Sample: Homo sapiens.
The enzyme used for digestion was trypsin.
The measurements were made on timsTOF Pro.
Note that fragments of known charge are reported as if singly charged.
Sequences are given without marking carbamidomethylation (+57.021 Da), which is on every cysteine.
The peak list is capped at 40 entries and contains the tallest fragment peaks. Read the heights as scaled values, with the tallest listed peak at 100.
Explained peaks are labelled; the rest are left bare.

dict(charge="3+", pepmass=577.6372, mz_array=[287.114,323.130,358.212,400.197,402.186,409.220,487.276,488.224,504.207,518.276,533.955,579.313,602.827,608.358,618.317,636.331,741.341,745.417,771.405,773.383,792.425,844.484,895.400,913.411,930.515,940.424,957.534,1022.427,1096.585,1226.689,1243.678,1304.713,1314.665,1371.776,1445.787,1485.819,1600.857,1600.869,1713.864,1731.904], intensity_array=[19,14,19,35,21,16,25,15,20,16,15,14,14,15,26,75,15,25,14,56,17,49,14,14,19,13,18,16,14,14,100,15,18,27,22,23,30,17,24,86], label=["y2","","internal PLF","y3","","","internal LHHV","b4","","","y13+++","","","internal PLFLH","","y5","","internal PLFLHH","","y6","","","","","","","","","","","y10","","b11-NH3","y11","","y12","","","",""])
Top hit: MNNKPLFLHHVIMH
ID confidence: very strong
Chemical formula: C79H123N23O17S2; Monoisotopic mass: 1729.8909 Da; Precursor mass error: -0.6 ppm; Cleavages seen: 8 of 13; Species: Homo sapiens; Termini: one end was not made by the enzyme